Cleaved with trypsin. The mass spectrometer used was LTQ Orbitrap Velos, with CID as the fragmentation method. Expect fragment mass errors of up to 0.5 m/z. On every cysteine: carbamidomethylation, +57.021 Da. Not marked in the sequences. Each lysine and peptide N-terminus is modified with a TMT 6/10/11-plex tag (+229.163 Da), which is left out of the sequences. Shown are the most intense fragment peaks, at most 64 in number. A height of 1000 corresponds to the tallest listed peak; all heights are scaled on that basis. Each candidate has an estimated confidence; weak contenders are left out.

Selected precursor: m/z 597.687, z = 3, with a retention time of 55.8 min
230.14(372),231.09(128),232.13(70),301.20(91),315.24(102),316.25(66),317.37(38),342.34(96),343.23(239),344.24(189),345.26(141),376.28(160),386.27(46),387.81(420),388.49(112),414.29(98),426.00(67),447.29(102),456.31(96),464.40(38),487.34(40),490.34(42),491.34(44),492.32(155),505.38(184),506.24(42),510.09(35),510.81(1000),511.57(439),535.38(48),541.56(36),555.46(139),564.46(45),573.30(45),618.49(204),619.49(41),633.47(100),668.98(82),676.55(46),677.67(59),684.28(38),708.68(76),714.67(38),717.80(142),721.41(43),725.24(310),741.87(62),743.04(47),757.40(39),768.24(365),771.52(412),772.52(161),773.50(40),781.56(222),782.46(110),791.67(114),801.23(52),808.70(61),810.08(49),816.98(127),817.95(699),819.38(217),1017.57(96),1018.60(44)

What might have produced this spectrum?
ILVTDMDRIEK (0.99)

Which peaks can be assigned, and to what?
315.24 a1
343.23 b1
376.28 y1
386.27 b5++
387.81 y4++
456.31 b2
487.34 y2-H2O
505.38 y2
506.24 y2 M+1
510.81 y6++
555.46 b3
618.49 y3
619.49 y3 M+1
708.68 b10++
725.24 y10++
771.52 b5
772.52 b5 M+1
1017.57 b7
1018.60 b7 M+1